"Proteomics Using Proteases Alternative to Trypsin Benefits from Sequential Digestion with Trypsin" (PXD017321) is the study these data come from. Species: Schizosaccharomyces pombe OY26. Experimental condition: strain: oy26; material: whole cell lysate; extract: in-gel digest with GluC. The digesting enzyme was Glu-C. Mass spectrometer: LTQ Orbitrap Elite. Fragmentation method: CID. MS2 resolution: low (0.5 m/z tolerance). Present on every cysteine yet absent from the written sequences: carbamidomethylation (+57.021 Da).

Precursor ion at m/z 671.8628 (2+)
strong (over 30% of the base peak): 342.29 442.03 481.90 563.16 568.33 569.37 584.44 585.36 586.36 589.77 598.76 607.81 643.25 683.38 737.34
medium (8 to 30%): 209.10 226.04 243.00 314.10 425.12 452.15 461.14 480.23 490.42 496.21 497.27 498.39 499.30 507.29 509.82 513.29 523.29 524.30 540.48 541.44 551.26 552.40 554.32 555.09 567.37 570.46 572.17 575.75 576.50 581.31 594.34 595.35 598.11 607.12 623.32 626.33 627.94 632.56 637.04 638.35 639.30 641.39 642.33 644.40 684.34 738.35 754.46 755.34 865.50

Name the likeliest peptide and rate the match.
ARRLADAKNQAE
Match probability: 99%

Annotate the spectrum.
461.14: y4, 568.33: b5, 683.38: b6, 342.29: b6(2+), 754.46: b7, 551.26: b5-NH3, 865.50: b8-NH3, 480.23: b4-NH3 or y9(2+), 684.34: b6 13C

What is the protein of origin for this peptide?
Protein vip1 (vip1, P87216), residues 217 to 228.

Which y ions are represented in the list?
y4.

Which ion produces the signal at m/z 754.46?
Ion: b7. m/z: 754.46. Corresponds to the first 7 residues (ARRLADA), charge 1+.